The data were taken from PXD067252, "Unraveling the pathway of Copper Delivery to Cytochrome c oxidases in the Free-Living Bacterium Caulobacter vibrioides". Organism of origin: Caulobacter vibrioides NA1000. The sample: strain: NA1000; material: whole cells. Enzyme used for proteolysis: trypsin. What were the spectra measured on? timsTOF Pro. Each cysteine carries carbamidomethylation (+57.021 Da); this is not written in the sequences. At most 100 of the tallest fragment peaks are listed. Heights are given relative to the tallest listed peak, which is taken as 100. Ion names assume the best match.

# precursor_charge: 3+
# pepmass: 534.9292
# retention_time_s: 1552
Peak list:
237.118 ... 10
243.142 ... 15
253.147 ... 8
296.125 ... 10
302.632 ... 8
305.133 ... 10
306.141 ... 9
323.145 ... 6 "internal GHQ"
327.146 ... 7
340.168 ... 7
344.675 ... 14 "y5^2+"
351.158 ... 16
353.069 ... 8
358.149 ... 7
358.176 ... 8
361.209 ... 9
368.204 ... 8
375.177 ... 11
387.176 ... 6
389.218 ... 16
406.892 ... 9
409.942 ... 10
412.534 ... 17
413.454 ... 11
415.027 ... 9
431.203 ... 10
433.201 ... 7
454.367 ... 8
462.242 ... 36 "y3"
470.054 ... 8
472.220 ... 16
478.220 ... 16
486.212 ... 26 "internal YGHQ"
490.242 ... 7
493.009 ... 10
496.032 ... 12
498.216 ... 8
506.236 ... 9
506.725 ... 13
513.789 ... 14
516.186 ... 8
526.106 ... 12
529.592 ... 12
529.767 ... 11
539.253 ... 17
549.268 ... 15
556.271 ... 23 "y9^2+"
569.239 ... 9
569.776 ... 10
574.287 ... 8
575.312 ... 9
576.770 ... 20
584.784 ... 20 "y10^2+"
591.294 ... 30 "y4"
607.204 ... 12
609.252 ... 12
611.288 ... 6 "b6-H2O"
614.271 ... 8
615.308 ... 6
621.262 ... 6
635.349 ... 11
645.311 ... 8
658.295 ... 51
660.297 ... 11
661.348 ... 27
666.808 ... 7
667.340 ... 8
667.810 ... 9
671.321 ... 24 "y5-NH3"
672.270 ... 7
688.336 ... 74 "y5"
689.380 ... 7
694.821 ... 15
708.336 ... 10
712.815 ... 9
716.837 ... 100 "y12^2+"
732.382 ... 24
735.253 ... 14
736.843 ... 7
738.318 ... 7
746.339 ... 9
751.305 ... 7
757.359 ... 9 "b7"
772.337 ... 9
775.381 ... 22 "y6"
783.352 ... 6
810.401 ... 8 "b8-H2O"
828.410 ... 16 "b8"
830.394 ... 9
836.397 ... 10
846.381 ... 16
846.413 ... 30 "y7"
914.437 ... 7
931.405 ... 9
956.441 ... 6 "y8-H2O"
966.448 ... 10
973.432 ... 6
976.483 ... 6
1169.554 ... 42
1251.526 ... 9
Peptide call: GLTYGHQASPETWR 99%
Modified residues: none | Precursor error: +4.4 ppm | Matched intensity: 33% | Bond coverage: 8 of 13 | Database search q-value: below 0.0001 | From protein: LysR-family transcriptional regulator (CCNA_01541, A0A0H3C8B0) | Location: 192-205 | Taxon: Caulobacter vibrioides | Neutral mass: 1601.766 Da